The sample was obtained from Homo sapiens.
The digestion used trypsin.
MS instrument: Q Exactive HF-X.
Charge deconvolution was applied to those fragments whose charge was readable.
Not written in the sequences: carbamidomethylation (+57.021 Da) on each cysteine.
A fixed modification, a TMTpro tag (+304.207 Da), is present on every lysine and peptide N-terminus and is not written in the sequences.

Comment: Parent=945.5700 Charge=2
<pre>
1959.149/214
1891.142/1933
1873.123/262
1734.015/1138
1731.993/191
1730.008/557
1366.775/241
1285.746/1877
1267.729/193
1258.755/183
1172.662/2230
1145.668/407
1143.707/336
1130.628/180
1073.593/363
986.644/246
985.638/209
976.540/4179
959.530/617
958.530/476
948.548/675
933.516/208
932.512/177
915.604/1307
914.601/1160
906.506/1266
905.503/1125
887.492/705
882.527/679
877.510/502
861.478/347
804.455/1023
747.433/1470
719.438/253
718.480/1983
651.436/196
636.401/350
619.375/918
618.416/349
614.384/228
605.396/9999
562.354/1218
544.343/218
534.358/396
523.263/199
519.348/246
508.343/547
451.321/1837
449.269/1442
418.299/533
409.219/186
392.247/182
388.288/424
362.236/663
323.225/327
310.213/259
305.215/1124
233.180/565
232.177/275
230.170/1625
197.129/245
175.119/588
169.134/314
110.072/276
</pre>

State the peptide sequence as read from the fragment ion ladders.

Converting the precursor at m/z 945.5700 (2+) to neutral mass gives 1889.125 Da.

y ladder (C-terminus first), start = water + proton (19.018):
y1 451.321: +432.303 = K(+304.21)
y2 508.343: +57.022 = G
y3 605.396: +97.053 = P
y4 718.480: +113.084 = L/I
y6 914.601: +196.121 = maybe P + V; order not shown
y7 985.638: +71.037 = A
y9 1143.707: +158.069 = maybe A + S, or G + T; order not shown
Gap from the last y ion to MH+: 746.43 = an unassigned stretch

b series read N-terminus first; origin at a proton (1.007):
b1 362.236: +361.229 = G with the terminal +304.21
b2 449.269: +87.033 = S
b3 562.354: +113.085 = L/I
b4 619.375: +57.021 = G
b5 747.433: +128.058 = Q
b6 804.455: +57.022 = G
b7 905.503: +101.048 = T
b8 976.540: +71.037 = A
b9 1073.593: +97.053 = P
b10 1172.662: +99.069 = V
b11 1285.746: +113.084 = L/I
From the last b ion up to MH+ less water: 586.38 = an unassigned stretch

We match the spectrum to GSLGQGTAPVLPGK, calculated mass 1889.123 Da. The ladders do not distinguish L from I.

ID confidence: firm, 99%
Explained peaks: 169.134: int PV-CO, 197.129: int PV, 305.215: intact tag, 310.213: int PVL, 362.236: b(1), 449.269: b(2), 451.321: y(1), 508.343: y(2), 534.358: a(3), 544.343: b(3)-H2O, 562.354: b(3), 605.396: y(3), 619.375: b(4), 718.480: y(4), 719.438: a(5), 747.433: b(5), 804.455: b(6), 877.510: a(7), 887.492: b(7)-H2O, 905.503: b(7), 906.506: b(7) isotope, 914.601: y(6), 915.604: y(6) isotope, 948.548: a(8), 958.530: b(8)-H2O, 976.540: b(8), 985.638: y(7), 986.644: y(7) isotope, 1073.593: b(9), 1143.707: y(9), 1172.662: b(10), 1267.729: b(11)-H2O, 1285.746: b(11)